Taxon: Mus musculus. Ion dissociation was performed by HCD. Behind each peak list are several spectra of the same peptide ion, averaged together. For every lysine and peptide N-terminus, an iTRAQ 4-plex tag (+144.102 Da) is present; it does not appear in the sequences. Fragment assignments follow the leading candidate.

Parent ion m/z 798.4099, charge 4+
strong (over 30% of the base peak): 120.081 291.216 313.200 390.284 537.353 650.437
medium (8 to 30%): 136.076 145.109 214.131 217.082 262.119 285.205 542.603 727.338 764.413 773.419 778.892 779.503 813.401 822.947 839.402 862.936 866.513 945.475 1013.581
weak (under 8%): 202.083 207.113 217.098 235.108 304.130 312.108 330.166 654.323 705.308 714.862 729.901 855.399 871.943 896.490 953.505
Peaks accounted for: 291.216 is y1, 390.284 is y2, 537.353 is y3, 650.437 is y4, 866.513 is y6, 1013.581 is y7, 312.108 is b1, 714.862 is b11++, 778.892 is b12++, 871.943 is b14++, 945.475 is b15++, 313.200 is b2-H3PO4, 705.308 is b5-H2O, 729.901 is b12-H3PO4++, 773.419 is b13-H3PO4++, 813.401 is b13-H2O++, 822.947 is b14-H3PO4++, 862.936 is b14-H2O++, 896.490 is b15-H3PO4++, 953.505 is b16-H3PO4++, 202.083 is internal NS, 207.113 is internal SF-CO, 217.082 is internal SE, 217.098 is internal SF-H2O, 235.108 is internal SF, 262.119 is internal FN, 330.166 is internal SEL, 654.323 is internal PNQQSV, 120.081 is Imm-F, 145.109 is cleaved tag
Peptide call: S[+79.9663]VPNTPLRPNQQSVFNSSFSELFVK, probability 98%
Modified residues: phosphorylation on S1; Intensity explained: 87%; Bonds covered: 11 of 24; Order not fixed by the main ion series: V2-Q11, S13-V14, N16-S18, S20-E21